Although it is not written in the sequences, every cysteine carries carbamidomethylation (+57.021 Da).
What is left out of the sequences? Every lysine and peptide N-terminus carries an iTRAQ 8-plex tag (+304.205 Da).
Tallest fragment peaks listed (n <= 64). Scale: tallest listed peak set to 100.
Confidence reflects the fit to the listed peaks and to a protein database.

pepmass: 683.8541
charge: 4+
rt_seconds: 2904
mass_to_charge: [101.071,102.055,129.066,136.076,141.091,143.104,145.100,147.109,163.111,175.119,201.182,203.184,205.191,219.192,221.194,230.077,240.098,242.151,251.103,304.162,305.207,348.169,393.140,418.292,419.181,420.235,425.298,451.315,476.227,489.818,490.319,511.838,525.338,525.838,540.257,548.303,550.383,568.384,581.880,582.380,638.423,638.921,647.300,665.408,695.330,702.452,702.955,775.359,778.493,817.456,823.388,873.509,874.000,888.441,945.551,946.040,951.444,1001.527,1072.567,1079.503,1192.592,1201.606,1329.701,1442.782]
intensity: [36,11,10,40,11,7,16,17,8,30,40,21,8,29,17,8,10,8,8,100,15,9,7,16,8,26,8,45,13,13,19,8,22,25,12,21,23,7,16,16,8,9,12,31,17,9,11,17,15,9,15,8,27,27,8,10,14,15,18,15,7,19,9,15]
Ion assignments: 451.315 y1 | 550.383 y2 | 665.408 y3 | 778.493 y4 | 420.235 b1 | 695.330 b3 | 823.388 b4 | 951.444 b5 | 1079.503 b6 | 1192.592 b7 | 393.140 int NDY | 101.071 imm Q | 102.055 imm E | 136.076 imm Y
Ranked matches:
1) DQM[+15.9949]QQQLNDYEQLLDVK	confident
Monoisotopic mass: 2731.3948 Da; Observed mass: 2731.387 Da
Apparently also in the isolation window: LKEALLQVEDER, charge 3, m/z 684.40; its peaks: 175.119 y1 | 304.162 y2 | 647.300 y5 | 775.359 y6 | 888.441 y7 | 1001.527 y8 | 1201.606 y10

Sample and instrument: This sample is of Capra hircus origin. The peptides come from proteins digested with trypsin. The experiment used Q Exactive HF as its mass spectrometer.